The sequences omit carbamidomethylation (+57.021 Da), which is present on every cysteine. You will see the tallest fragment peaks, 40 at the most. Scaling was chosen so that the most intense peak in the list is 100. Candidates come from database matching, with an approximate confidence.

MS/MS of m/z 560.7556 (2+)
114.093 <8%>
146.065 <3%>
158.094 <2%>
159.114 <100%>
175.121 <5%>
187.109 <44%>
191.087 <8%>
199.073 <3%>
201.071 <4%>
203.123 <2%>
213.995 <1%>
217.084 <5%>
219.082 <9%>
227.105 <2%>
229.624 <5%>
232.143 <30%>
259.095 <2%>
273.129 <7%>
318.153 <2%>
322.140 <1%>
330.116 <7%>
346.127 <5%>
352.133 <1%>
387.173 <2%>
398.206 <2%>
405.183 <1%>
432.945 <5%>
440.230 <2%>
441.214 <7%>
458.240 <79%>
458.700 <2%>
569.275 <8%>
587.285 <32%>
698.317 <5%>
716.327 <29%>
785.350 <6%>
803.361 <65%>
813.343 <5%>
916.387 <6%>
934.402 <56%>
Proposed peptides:
- SVMSEEPEGR, high, 99%
Mods: none
Chemical formula: C44H73N13O19S
Calculated monoisotopic mass: 1119.4866 Da
Error: +8.9 ppm
Intensity explained: 92%
Backbone bonds with an ion: 7 of 9
From protein: Nectin-4 (NECTIN4, Q96NY8)
Location: 434-443
Order not fixed by the main ion series: S1-V2, P7-E8
Marked peaks: 175.121 [y1], 232.143 [y2], 458.240 [y4], 587.285 [y5], 716.327 [y6], 803.361 [y7], 934.402 [y8], 187.109 [b2], 318.153 [b3], 405.183 [b4], 158.094 [y1-NH3], 440.230 [y4-H2O], 441.214 [y4-NH3], 569.275 [y5-H2O], 698.317 [y6-H2O], 785.350 [y7-H2O], 916.387 [y8-H2O], 458.700 [y8-H2O 2+], 387.173 [b4-H2O], 159.114 [a2], 191.087 [MS-CO internal], 199.073 [SE-H2O internal], 201.071 [MS-H2O internal], 217.084 [SE internal], 219.082 [MS internal], 227.105 [EP internal], 259.095 [EE internal], 346.127 [SEE internal]

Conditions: Sample from Homo sapiens. Frag. method: HCD.